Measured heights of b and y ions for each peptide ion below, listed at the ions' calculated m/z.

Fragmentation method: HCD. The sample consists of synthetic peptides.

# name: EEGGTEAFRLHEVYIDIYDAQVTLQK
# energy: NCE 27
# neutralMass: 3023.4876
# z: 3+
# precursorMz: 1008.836
m/z	Relative intensity	Ion
147.1128	33	y1
275.1714	15	y2
388.2554	19	y3
545.7618	16	b10++
588.3715	17	y5
614.2913	18	b11++
678.8126	65	b12++
728.3468	100	b13++
809.8784	78	b14++
866.4205	34	b15++
902.4942	44	y8
923.9340	55	b16++
980.4760	26	b17++
1024.5386	22	y17++
1065.5575	77	y9
1178.6416	24	y10
1293.6685	74	y11
1406.7526	25	y12
$$$$

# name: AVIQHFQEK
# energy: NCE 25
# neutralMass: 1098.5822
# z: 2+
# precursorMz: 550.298
m/z	Relative intensity	Ion
147.1128	19	y1
171.1128	35	b2
276.1554	13	y2
284.1969	12	b3
344.6743	1	y5++
404.2140	9	y3
408.7036	9	y6++
412.2554	5	b4
412.7243	1	b7++
465.2456	100	y7++
477.2456	2	b8++
514.7798	18	y8++
549.3143	12	b5
551.2824	21	y4
688.3413	43	y5
696.3828	8	b6
816.3999	30	y6
824.4413	15	b7
929.4839	42	y7
953.4839	20	b8
$$$$

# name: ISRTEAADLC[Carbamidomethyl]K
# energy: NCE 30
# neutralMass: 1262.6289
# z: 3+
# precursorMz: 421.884
m/z	Relative intensity	Ion
147.1128	34	y1
201.1234	4	b2
307.1435	23	y2
420.2275	16	y3
458.2722	2	b4
532.2637	9	y9++
535.2545	19	y4
575.7797	100	y10++
587.3148	13	b5
606.2916	12	y5
658.3519	13	b6
677.3287	5	y6
729.3890	6	b7
844.4159	12	b8
$$$$